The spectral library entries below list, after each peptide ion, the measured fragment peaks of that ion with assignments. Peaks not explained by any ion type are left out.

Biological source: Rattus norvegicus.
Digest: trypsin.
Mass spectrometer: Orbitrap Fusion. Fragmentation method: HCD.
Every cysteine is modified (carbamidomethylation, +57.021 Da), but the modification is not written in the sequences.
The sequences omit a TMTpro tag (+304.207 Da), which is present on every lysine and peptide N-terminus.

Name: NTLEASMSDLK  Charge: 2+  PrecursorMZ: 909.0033
305.21	81	tag ion
391.26	13	a1+
419.26	57	b1+
451.32	100	y1+
492.31	16	a2+
520.31	44	b2+
564.40	74	y2+
605.39	19	a3+
633.39	29	b3+
679.43	15	y3+
762.43	51	b4+
766.46	20	y4+
833.47	26	b5+
897.50	13	y5+
900.50	11	p-NH3++
920.50	29	b6+
984.54	18	y6+
1055.57	16	y7+
1253.60	11	b9+
Probability correct: 0.99

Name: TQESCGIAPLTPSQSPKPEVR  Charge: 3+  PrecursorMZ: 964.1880
175.12	21	y1+
183.15	27	internal PL-CO
211.14	24	internal PL
274.19	30	y2+
305.21	17	tag ion
312.19	30	internal PLT
406.26	34	b1+
500.28	28	y4+
515.32	11	y6++
534.32	27	b2+
635.37	9	a3+
663.36	41	b3+
714.91	51	y10++
732.38	11	b4-H2O+
750.40	25	b4+
765.43	19	y11++
765.93	21	y11++ iso1
870.50	35	y13++
910.43	15	b5+
958.52	9	p-NH3+++
967.45	100	b6+
1029.64	27	y6+
1052.54	23	a7+
1080.53	53	b7+
1116.67	17	y7+
1151.57	64	b8+
1428.81	81	y10+
1740.00	24	y13+
Probability correct: 0.99

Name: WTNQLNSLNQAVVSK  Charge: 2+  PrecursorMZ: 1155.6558
243.11	9	internal NQ
305.21	45	tag ion
314.15	7	internal NQA
344.16	5	internal TNQ
356.19	5	internal NQL
451.32	60	y1+
463.30	36	a1+
491.29	62	b1+
538.35	100	y2+
592.34	22	b2+
637.42	65	y3+
706.38	23	b3+
736.49	28	y4+
806.45	11	a4+
807.53	17	y5+
834.44	47	b4+
935.59	7	y6+
947.53	29	b5+
1049.63	10	y7+
1050.63	13	y7+ iso1
1061.57	19	b6+
1148.60	15	b7+
1261.69	6	b8+
1262.69	8	b8+ iso1
Probability correct: 0.99

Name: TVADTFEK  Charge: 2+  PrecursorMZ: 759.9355
305.21	51	tag ion
378.27	13	a1+
406.26	80	b1+
451.32	80	y1+
477.34	13	a2+
487.32	17	b2-H2O+
505.33	52	b2+
576.37	40	b3+
580.36	34	y2+
691.39	100	b4+
727.43	28	y3+
792.44	33	b5+
828.48	53	y4+
911.52	10	a6+
921.50	9	b6-H2O+
939.51	14	b6+
943.51	18	y5+
1014.54	24	y6+
1040.56	7	a7+
1068.55	27	b7+
1113.61	14	y7+
Probability correct: 0.99

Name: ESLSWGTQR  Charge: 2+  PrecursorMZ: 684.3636
158.09	18	y1-NH3+
159.09	31	imm W
175.12	100	y1+
286.15	35	y2-NH3+
303.18	14	y2+
305.21	45	tag ion
406.26	18	a1+
434.26	49	b1+
461.25	28	y4+
521.29	25	b2+
630.30	19	y5-NH3+
634.37	26	b3+
647.33	18	y5+
675.36	16	p-H2O++
703.39	19	b4-H2O+
721.40	63	b4+
734.36	17	y6+
847.44	14	y7+
934.47	61	y8+
Probability correct: 0.99

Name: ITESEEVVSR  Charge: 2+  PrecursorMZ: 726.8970
158.09	27	y1-NH3+
175.12	100	y1+
245.12	47	y2-NH3+
262.15	30	y2+
305.21	66	tag ion
344.19	23	y3-NH3+
346.12	23	internal ESE
361.22	24	y3+
390.30	57	a1+
418.30	89	b1+
460.29	82	y4+
519.35	24	b2+
589.33	66	y5+
648.39	33	b3+
717.89	19	p-H2O++
735.42	25	b4+
805.41	81	y7+
864.46	51	b5+
934.45	16	y8+
993.51	92	b6+
1035.49	79	y9+
1092.57	33	b7+
Probability correct: 0.99